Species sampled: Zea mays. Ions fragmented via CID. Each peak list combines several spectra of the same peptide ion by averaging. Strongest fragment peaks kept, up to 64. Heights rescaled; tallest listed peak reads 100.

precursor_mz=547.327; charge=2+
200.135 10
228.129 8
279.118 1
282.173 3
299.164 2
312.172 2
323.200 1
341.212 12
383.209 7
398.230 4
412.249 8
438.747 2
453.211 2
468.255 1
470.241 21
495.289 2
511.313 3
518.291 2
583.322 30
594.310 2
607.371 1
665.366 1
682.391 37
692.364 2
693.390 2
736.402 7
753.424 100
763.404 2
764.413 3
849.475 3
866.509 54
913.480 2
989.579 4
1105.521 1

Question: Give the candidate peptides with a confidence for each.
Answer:
* NLIAVISAHR	99%

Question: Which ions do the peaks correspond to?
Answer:
y7: 753.42
y8: 866.51
y6: 682.39
y5: 583.32
y4: 470.24
b3: 341.21
a2: 200.14
b4: 412.25
b2: 228.13
y7-NH3: 736.40
y3: 383.21
y8-NH3: 849.48
b5: 511.31
y4-NH3: 453.21
y2: 312.17
y6-NH3: 665.37
b3-H2O: 323.20
b6-NH3: 607.37

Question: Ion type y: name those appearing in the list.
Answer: y2, y3, y4, y5, y6, y7 and y8.

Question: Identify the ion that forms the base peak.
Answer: The peak at m/z 753.424 belongs to y7, i.e. the last 7 residues (AVISAHR), charge 1+.